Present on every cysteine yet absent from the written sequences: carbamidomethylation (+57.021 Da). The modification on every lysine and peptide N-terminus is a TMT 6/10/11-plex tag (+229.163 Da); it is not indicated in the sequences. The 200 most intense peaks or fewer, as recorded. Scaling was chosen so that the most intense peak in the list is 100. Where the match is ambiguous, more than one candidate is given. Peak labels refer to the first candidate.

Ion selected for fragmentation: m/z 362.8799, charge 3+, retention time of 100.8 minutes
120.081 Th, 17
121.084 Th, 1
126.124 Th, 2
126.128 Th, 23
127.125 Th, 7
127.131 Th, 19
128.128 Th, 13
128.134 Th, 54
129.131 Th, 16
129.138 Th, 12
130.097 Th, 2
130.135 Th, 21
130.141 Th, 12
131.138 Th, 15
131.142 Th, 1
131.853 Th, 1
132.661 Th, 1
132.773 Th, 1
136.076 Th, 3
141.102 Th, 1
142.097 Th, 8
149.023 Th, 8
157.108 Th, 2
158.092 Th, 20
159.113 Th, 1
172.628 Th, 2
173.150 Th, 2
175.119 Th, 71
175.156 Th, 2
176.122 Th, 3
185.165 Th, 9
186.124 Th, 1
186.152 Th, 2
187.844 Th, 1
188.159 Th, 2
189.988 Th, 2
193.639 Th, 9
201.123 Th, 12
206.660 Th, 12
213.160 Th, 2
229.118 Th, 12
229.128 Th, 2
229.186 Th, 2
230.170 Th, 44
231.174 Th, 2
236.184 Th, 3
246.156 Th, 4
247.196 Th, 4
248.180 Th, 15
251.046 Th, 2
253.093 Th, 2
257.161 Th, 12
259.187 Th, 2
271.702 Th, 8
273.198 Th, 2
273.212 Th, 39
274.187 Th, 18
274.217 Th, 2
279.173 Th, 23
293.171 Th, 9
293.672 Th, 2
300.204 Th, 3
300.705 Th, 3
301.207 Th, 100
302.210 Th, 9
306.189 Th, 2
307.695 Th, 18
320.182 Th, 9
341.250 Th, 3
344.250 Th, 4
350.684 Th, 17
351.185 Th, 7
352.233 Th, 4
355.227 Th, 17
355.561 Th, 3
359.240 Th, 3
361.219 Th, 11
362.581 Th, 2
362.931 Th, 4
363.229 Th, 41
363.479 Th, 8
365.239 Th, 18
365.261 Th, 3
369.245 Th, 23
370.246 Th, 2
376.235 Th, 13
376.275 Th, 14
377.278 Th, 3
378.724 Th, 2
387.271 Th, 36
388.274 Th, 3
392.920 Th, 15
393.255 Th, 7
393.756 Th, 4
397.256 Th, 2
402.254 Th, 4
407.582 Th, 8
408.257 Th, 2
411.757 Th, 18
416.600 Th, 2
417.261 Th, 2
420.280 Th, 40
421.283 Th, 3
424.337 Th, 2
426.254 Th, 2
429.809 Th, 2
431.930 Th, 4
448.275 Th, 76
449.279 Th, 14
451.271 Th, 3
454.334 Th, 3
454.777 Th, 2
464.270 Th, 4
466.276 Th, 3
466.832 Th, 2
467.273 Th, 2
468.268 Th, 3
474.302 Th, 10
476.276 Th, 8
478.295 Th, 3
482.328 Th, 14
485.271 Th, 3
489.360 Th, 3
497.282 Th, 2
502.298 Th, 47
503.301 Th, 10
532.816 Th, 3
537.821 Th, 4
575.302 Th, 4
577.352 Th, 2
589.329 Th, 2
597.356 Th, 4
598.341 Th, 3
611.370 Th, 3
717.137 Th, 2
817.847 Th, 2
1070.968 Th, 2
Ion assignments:
* 175.12 = y1
* 274.19 = y2
* 387.27 = y3
* 502.30 = y4
* 320.18 = y5(2+)
* 301.21 = b1
* 448.28 = b2
* 293.17 = b3(2+)
* 350.68 = b4(2+)
* 157.11 = y1-H2O
* 158.09 = y1-NH3
* 257.16 = y2-NH3
* 485.27 = y4-NH3
* 273.21 = a1
* 420.28 = a2
* 185.17 = int. LV-CO
* 201.12 = int. DL-CO
* 213.16 = int. LV
* 229.12 = int. DL
* 253.09 = int. HD
* 120.08 = immonium F
* 230.17 = tag ion
* 126.12 = reporter
* 126.13 = reporter
* 127.13 = reporter
* 127.13 = reporter
* 128.13 = reporter
* 128.13 = reporter
* 129.13 = reporter
* 129.14 = reporter
* 130.14 = reporter
* 130.14 = reporter
* 131.14 = reporter
* 131.14 = reporter
* 121.08 = immonium F iso1
* 176.12 = y1 iso1
* 231.17 = tag ion iso1
* 274.22 = a1 iso1
* 293.67 = b3(2+) iso1
* 302.21 = b1 iso1
* 351.19 = b4(2+) iso1
* 388.27 = y3 iso1
* 421.28 = a2 iso1
* 449.28 = b2 iso1
* 503.30 = y4 iso1
Best match: AFHDLVR 99%
Bonds covered: 6 of 6; Protein match: Ras-related protein M-Ras (MRAS, O14807); Location: 167-173; Taxon: Homo sapiens; Measured neutral mass: 1085.618 Da; Stretches of unproven order: none

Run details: Derived from Homo sapiens. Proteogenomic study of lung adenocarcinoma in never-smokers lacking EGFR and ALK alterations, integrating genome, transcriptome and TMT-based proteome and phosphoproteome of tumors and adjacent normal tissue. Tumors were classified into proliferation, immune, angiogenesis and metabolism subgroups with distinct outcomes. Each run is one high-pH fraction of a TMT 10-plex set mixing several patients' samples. Recorded for this sample: material: lung tissue; clinical group: never-smoker lung adenocarcinoma without EGFR or ALK alteration; extract: tryptic peptides, high-pH reversed-phase fraction, global proteome; fraction: 4. Digest: trypsin. The fragmentation method was HCD, and the measurements were made on Q Exactive.